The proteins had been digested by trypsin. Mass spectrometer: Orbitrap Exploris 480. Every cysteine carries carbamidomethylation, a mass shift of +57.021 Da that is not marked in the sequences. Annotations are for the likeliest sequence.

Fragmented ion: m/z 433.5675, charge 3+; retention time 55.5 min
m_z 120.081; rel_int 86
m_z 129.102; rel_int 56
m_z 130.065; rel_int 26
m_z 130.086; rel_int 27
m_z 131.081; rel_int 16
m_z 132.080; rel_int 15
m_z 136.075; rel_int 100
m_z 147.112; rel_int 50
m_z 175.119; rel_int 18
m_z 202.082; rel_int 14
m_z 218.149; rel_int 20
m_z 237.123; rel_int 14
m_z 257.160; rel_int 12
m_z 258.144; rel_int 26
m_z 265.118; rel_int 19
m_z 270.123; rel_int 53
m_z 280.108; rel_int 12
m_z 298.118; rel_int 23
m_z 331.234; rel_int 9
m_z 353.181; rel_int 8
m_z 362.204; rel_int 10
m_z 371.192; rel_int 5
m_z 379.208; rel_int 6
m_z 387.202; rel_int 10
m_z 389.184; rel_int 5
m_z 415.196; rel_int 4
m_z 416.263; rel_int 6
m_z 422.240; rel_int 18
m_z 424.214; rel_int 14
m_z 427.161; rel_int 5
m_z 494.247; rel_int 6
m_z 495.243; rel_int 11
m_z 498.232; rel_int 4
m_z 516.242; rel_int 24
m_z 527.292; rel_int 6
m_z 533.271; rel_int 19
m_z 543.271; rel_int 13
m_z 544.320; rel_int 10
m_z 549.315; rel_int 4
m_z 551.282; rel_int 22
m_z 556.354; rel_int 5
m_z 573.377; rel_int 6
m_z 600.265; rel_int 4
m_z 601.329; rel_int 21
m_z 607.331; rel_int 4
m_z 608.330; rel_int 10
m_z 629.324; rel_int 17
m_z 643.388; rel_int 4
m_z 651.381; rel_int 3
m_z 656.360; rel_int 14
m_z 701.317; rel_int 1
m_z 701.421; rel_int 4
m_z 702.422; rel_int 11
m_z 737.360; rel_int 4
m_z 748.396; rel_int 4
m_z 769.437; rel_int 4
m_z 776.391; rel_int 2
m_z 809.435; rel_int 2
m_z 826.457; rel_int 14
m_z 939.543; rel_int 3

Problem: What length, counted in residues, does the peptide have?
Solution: Residue count: 12.

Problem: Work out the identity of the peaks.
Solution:
- y1-18, 129.102
- y1-17, 130.086
- a2, 131.081
- y1, 147.112
- y3-17, 389.184
- y9^2, 527.292
- y4, 543.271
- y5, 656.360
- y6, 769.437
- y7-17, 809.435
- y7, 826.457
- y8, 939.543

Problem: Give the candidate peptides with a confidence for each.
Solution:
#1 ASSNLGIIHQMK, almost certain